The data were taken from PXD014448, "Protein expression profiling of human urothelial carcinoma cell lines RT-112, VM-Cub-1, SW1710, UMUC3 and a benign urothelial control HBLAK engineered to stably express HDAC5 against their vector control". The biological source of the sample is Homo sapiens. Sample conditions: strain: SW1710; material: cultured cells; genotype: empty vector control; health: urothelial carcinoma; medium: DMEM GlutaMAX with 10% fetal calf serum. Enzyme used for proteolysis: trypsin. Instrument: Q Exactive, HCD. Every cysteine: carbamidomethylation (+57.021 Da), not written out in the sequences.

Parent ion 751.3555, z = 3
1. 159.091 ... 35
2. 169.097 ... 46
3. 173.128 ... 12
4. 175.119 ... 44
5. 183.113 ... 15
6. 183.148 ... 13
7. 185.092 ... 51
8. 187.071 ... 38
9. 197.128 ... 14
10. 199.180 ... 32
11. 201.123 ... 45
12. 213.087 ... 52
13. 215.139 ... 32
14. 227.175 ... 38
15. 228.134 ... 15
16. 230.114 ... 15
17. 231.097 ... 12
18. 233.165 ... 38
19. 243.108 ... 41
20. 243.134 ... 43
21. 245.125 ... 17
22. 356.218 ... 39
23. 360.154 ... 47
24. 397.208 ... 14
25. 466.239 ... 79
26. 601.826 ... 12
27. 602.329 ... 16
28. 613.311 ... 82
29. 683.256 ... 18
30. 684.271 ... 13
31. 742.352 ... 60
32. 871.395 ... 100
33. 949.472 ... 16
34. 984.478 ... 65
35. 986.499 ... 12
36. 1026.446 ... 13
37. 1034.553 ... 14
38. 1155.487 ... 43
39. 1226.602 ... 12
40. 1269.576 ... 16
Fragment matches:
175.119,y1 +R
466.239,y4 +GFS
613.311,y5 +F
742.352,y6 +E
871.395,y7 +E
984.478,y8 +L
1226.602,y10 +EI
213.087,b2 +DP
360.154,b3 +F
1026.446,b9
1155.487,b10 +E
245.125,y2-NH3
185.092,a2
187.071,int GE
199.180,int IL-CO
215.139,int EI-CO
227.175,int IL
231.097,int TE
243.134,int EI
356.218,int EIL
Best hit: DPFIGEHTEEILEEFGFSR
Match confidence: 99%
Also possible: none in contention
PTMs: none
Calculated monoisotopic mass: 2251.0433 Da
Observed mass: 2251.045 Da
Residues the ladder does not order: D1-P2, I4-E9, G16-S18